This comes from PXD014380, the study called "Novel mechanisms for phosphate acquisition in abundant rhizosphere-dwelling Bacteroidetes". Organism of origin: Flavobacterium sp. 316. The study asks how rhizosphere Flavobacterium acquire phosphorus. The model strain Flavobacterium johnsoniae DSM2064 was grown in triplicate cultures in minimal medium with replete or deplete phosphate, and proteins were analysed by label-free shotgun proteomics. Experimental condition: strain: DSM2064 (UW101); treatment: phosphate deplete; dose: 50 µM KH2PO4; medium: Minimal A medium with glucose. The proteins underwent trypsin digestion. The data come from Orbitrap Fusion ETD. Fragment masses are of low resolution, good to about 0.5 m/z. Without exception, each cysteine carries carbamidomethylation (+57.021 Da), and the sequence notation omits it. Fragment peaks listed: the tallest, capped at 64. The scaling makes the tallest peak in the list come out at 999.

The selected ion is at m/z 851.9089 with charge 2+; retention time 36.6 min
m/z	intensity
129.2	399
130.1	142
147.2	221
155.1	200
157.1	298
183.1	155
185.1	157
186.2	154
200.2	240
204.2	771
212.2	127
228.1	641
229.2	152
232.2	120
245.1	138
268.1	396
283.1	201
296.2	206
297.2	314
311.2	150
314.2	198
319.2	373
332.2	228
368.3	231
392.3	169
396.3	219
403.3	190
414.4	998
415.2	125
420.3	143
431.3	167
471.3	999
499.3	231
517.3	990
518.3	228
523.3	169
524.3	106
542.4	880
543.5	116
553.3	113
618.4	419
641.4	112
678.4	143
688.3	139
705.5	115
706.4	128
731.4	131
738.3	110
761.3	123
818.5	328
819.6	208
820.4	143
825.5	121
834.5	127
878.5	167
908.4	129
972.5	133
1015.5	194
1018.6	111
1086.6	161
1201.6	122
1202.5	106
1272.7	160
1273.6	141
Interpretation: SPM[Oxidation]VADAHFITPTDGK
Estimated confidence: very high
Not ruled out: nothing close
PTMs: oxidation on M3; Elemental formula: C74H115N19O25S; Error: +0.0 ppm; Matched intensity: 42%; Protein: Endonuclease I (NU08_0390, A0A444W582); Position in protein: 122-137; Measured neutral mass: 1701.803 Da; Termini: one end was not made by the enzyme; Residues whose order the peaks leave open: S1-P2
Peak annotations: 129.2 y1-H2O, 147.2 y1, 157.1 a2, 185.1 b2, 204.2 y2, 314.2 b3-H2O, 319.2 y3, 332.2 b3, 403.3 a4 or y4-NH3, 420.3 y4, 431.3 b4, 499.3 y5-H2O or y9-H2O^2+, 517.3 y5, 518.3 y5 iso1, 618.4 y6, 688.3 b7, 731.4 y7, 825.5 b8, 878.5 y8, 972.5 b9, 1015.5 y9, 1086.6 y10, 1201.6 y11, 1202.5 y11 iso1, 1272.7 y12, 1273.6 y12 iso1